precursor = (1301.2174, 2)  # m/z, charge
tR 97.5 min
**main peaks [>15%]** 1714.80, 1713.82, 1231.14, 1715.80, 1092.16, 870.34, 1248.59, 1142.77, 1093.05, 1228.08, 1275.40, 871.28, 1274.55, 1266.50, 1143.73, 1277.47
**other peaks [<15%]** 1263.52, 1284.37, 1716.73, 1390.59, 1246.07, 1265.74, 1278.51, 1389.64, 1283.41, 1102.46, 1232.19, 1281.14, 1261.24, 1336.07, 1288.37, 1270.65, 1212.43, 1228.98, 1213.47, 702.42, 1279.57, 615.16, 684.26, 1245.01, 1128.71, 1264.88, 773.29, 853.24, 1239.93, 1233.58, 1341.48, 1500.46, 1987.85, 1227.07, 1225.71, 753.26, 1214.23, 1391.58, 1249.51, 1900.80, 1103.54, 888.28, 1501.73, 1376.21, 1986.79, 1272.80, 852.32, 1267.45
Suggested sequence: [Carbamidomethyl]-LFTPVSSVPNITWSELSALELLK (likely)
Precursor neutral mass: 2600.420 Da
Annotated peaks:
b5 615.16
b6-H2O 684.26
b6 702.42
y7 773.29
b8-H2O 870.34
b8-H2O iso1 871.28
b8 888.28
y20^2 1092.16
y10 1102.46
y10 iso1 1103.54
y21^2 1142.77
b11 1212.43
b11 iso1 1213.47
y11-H2O 1270.65
y12 1389.64
y15 1713.82
y15 iso1 1714.80

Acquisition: The digesting enzyme was trypsin. For these spectra the fragmentation method was CID. Expect fragment mass errors of up to 0.5 m/z.